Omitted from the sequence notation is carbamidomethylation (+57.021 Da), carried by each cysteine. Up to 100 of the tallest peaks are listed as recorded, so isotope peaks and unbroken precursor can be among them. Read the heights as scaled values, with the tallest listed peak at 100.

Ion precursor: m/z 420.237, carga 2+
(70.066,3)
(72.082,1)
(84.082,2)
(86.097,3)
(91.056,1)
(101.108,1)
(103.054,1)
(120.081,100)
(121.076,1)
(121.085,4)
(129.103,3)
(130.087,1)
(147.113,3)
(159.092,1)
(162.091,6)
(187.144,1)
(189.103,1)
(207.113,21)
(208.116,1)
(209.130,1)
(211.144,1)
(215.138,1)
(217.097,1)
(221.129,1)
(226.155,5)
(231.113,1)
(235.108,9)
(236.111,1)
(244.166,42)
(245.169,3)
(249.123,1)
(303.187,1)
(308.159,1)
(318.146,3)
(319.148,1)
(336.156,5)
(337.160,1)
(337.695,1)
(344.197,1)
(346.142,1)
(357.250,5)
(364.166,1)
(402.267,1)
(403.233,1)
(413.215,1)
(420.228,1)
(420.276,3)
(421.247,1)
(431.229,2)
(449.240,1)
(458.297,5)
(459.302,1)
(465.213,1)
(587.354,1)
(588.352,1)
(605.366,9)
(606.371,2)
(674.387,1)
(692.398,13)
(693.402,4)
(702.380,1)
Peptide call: FSFTLPK - 99%
Mods: none
Calculated monoisotopic mass: 838.4589 Da
Share of listed intensity explained: 94%
Species: Photorhabdus laumondii
Matched peaks: 147.113 = y1 +K | 244.166 = y2 +P | 357.250 = y3 +L | 458.297 = y4 +T | 605.366 = y5 +F | 303.187 = y5++ | 692.398 = y6 +S | 235.108 = b2 +FS | 129.103 = y1-H2O | 130.087 = y1-NH3 | 226.155 = y2-H2O | 587.354 = y5-H2O | 674.387 = y6-H2O | 337.695 = y6-H2O++ | 217.097 = b2-H2O | 364.166 = b3-H2O | 465.213 = b4-H2O | 207.113 = a2 | 187.144 = int TL-CO | 211.144 = int LP | 215.138 = int TL | 221.129 = int FT-CO | 231.113 = int FT-H2O | 249.123 = int FT | 318.146 = int SFT-H2O | 336.156 = int SFT | 449.240 = int SFTL | 70.066 = Imm-P | 84.082 = Imm-K-NH3 | 86.097 = Imm-L/I | 101.108 = Imm-K | 120.081 = Imm-F | 121.085 = Imm-F isotope | 208.116 = a2 isotope | 236.111 = b2 isotope | 245.169 = y2 isotope | 319.148 = int SFT-H2O isotope | 337.160 = int SFT isotope | 459.302 = y4 isotope | 588.352 = y5-H2O isotope | 606.371 = y5 isotope | 693.402 = y6 isotope

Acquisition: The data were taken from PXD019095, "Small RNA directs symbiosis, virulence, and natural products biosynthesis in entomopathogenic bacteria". The sample was obtained from Photorhabdus laumondii. For digestion, trypsin was used. Acquisition was done on Q Exactive.